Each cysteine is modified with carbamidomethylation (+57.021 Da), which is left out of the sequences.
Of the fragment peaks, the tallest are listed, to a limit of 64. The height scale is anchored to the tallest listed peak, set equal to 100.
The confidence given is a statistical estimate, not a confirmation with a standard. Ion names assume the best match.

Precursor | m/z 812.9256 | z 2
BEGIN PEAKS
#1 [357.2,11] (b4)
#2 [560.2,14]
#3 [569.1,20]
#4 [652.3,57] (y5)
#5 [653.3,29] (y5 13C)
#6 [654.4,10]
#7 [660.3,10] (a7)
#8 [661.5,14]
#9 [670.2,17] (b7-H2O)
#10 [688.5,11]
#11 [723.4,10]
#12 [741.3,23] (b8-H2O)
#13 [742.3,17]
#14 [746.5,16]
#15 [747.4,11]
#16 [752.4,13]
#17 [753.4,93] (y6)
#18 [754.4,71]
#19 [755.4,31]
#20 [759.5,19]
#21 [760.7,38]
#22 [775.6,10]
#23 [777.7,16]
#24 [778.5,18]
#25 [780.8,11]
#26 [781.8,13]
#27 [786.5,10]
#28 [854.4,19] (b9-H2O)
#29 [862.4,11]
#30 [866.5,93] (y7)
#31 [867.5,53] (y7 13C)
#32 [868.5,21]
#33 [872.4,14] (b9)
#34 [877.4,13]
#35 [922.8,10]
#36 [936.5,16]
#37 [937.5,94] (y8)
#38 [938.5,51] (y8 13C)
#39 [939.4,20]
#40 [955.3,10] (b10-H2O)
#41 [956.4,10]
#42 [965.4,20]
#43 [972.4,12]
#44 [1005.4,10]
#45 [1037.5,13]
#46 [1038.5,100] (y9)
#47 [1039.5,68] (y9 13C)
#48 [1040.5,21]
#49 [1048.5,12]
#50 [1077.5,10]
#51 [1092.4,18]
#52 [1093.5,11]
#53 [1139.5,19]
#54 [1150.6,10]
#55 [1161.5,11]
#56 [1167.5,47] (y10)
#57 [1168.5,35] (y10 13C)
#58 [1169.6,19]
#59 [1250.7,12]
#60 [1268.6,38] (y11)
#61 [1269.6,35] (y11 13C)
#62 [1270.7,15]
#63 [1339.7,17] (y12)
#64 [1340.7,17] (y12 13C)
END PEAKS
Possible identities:
- VGEATETALTCLVEK[Label:2H(4)]	99%
Modifications: a SILAC label on K15
Chemical formula: C68H113[2H]4N17O26S
Calculated monoisotopic mass: 1623.8327 Da
Precursor mass error: +2.4 ppm
Explained intensity: 57%
Bond coverage: 8 of 14
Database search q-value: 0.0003
Residues whose order the peaks leave open: V1-E3, C11-K15

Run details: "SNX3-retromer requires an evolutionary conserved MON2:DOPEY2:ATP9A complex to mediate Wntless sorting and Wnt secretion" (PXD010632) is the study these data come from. The sample originates from Homo sapiens. SILAC-labelled (light/medium/heavy) RPE-1 cells lysed in NP40 buffer; GFP nanotrap immunoisolation; pooled beads eluted in LDS buffer; SDS-PAGE separation; LC-MS/MS on LTQ Orbitrap Velos. The proteins underwent trypsin digestion. Run on LTQ Orbitrap Velos, fragmented with CID. Fragments were measured at unit resolution, so match them within 0.5 m/z.